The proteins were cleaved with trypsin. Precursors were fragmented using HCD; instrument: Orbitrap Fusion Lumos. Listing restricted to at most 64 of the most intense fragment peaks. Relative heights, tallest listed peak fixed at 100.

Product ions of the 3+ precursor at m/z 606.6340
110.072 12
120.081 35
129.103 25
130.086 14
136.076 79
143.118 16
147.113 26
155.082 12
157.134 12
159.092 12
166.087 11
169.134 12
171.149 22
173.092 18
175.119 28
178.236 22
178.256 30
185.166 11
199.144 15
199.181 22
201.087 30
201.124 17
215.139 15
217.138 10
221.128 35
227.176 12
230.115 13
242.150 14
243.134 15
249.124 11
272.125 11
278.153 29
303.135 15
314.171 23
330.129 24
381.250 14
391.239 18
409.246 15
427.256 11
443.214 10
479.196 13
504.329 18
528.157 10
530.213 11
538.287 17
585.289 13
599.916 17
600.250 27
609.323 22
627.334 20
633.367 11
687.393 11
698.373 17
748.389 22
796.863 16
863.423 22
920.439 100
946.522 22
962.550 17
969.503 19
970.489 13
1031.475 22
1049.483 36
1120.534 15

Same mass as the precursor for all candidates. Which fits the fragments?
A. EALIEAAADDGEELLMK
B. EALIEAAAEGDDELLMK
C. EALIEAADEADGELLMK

Best fit: B
The b and y ion matches total 12 for A, 15 for B and 11 for C.

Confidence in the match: confident, 99%
Fragment annotation: y8 920.439, y9 1049.483, b2 201.087, y2 278.153, y1 147.113, y1-H2O 129.103, b3 314.171, y7 863.423, b6-H2O 609.323, y9-H2O 1031.475, y6 748.389, b6 627.334, y4 504.329, a2 173.092, y3 391.239, b5-H2O 538.287, b7 698.373, y10 1120.534, b4-H2O 409.246, y1-NH3 130.086, y5 633.367, b4 427.256, internal-EAA 272.125